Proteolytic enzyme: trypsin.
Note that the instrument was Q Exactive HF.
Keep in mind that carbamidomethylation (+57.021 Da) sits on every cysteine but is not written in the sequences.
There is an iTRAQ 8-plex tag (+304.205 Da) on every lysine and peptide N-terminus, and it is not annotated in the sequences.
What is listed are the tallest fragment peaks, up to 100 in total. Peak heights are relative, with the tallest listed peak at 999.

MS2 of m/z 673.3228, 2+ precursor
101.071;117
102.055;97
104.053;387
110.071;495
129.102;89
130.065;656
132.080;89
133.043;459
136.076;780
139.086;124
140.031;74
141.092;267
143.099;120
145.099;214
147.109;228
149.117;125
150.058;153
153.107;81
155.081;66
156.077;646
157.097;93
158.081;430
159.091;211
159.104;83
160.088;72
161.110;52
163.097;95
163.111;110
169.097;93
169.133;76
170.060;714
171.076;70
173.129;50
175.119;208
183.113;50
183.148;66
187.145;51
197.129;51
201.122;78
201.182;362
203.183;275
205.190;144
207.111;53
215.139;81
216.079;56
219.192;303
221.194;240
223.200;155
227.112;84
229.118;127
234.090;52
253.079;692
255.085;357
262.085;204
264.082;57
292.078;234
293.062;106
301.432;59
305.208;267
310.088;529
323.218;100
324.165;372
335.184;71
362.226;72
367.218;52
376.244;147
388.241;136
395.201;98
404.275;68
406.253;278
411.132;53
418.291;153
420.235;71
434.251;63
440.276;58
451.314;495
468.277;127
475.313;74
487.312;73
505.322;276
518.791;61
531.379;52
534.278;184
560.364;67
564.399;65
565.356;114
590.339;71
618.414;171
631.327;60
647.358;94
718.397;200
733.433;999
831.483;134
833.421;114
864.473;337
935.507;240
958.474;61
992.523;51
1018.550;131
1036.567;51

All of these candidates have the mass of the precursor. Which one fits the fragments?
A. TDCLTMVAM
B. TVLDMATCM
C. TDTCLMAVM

Best fit: B
Count of matched b and y ions: 2 for A, 10 for B and 2 for C.

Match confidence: confident, 99%
Assigned peaks: 733.433 b4; 310.088 y2; 133.043 C(cam) immonium; 104.053 M immonium; 864.473 b5; 406.253 b1; 505.322 b2; 305.208 tag ion; 935.507 b6; 292.078 y2-H2O; 618.414 b3; 150.058 y1; 1018.550 b7-H2O; 487.312 b2-H2O; 411.132 y3; 1036.567 b7